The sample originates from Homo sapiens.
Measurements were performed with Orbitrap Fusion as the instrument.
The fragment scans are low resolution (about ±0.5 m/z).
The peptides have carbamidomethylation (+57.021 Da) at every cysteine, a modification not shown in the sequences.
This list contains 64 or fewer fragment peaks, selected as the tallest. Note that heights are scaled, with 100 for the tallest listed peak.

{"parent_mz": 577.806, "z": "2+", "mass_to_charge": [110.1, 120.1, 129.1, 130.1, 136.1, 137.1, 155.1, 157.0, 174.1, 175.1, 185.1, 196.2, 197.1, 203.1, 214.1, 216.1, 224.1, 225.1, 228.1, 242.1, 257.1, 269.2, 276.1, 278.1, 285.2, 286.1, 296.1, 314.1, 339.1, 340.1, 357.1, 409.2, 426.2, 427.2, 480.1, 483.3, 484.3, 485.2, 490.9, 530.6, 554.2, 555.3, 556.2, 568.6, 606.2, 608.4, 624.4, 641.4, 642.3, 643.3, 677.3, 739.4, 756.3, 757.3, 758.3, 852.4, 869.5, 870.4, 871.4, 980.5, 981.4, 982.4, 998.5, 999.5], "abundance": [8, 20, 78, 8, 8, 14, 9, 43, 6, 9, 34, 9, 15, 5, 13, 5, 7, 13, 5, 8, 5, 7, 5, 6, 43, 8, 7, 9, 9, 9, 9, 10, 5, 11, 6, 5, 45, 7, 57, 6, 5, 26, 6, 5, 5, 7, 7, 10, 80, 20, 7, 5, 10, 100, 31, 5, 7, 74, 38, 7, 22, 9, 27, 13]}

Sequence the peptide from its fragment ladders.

Precursor record: m/z 577.806 | charge 2+ | neutral mass 1153.597 Da.

y series (read from the C-terminus; start 19.018, water plus a proton):
y? 185.1: +166.1 = an unassigned stretch
y? 314.1: +129.0 = E
y? 427.2: +113.1 = L/I
y? 484.3: +57.1 = G
y? 555.3: +71.0 = A
y? 642.3: +87.0 = S
y? 757.3: +115.0 = D
y? 870.4: +113.1 = L/I
y? 998.5: +128.1 = K/Q
Between the last y ion and the whole peptide (MH+): 156.1 = a gap that could be R, or G + V

With a proton (1.007) as the starting point, the b ladder from the N-terminus reads:
b? 157.0: +156.0 = a gap that could be R, or G + V
b? 285.2: +128.2 = K/Q

From these steps alone: (156.0 Da)(K/Q)LDSAGLE(166.1 Da). Mass does not tell L from I, so L stands for either.

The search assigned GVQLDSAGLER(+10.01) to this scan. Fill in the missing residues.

- GV: calculated 156.090, observed 156.0
- R(+10.01): calculated 166.109, observed 166.1
Total: 1153.597 Da calculated, 1153.597 Da from the precursor.

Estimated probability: 0.99
Fragment annotation:
  185.1 y1
  314.1 y2
  427.2 y3
  484.3 y4
  555.3 y5
  278.1 y5^2
  642.3 y6
  757.3 y7
  870.4 y8
  998.5 y9
  157.0 b2
  285.2 b3
  296.1 y2-18
  409.2 y3-18
  269.2 y5-18^2
  624.4 y6-18
  739.4 y7-18
  852.4 y8-18
  980.5 y9-18
  981.4 y9-17
  490.9 y9-18^2
  129.1 a2
  257.1 a3
  556.2 y5 M+1
  643.3 y6 M+1
  758.3 y7 M+1
  871.4 y8 M+1
  982.4 y9-17 M+1
  999.5 y9 M+1